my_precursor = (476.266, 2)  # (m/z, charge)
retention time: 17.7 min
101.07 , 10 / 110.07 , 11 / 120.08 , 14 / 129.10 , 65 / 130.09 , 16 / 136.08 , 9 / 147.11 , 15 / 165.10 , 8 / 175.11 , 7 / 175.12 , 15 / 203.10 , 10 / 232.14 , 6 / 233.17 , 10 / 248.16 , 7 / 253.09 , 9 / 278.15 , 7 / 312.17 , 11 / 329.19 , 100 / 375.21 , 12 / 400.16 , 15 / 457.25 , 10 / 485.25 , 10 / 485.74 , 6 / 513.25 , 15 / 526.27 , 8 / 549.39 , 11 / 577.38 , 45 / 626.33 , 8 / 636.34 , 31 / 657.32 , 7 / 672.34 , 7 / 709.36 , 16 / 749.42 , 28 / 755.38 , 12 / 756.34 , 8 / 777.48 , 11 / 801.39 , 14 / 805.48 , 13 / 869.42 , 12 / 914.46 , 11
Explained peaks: y1 (147.11), y2 (278.15), y6 (636.34), y7 (749.42), b2 (203.10), y1-H2O (129.10), y1-NH3 (130.09), a2 (175.11)
Plausible peptides:
- TTISTGIMK (0.99)
Mods: none
Chemical formula: C40H74N10O14S
Explained intensity: 28%
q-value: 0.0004
Protein: Cobyrinate a,c-diamide synthase (cbiA, A6VH63)
Residues: 16-24
Species: Methanococcus maripaludis
Residues the ladder does not order: S4-I7
Likely co-fragmented peptide: IFDHLENTQPGR (3+), giving y2 (232.14), y3 (329.19), y4 (457.25), b4 (513.25), b5 (626.33), y6 (672.34), b6 (755.38), y7 (801.39), b7 (869.42)

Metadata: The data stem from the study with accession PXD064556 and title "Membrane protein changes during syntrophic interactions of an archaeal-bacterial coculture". The study's record names Nitratidesulfovibrio vulgaris str. Hildenborough and Methanococcus maripaludis S2. Recorded for this sample: treatment: monoculture; material: whole cells; medium: CCMA medium, anaerobic, 37 °C; time: stationary phase. The proteins underwent trypsin digestion. Recorded with HCD fragmentation (instrument: Orbitrap Exploris 480).